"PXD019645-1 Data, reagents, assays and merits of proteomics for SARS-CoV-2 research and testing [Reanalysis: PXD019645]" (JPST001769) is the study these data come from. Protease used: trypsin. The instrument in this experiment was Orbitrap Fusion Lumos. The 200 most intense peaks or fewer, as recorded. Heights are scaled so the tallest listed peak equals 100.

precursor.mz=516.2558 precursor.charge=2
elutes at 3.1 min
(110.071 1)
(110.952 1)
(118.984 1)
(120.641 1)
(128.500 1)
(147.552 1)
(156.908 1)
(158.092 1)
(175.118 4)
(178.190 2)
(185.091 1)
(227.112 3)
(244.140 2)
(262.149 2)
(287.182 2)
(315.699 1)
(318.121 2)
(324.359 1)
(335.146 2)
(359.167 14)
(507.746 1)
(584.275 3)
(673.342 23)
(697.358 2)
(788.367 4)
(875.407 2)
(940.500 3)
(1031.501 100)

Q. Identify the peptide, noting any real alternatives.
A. SRDPQLC[+57.0215]R
Certainty: 99%
Not ruled out: none

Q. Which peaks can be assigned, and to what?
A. [(175.118, "y1"), (335.146, "y2"), (673.342, "y5"), (788.367, "y6"), (244.140, "b2"), (359.167, "b3"), (584.275, "b5"), (697.358, "b6"), (158.092, "y1-17"), (318.121, "y2-17"), (227.112, "b2-17"), (1031.501, "parent")]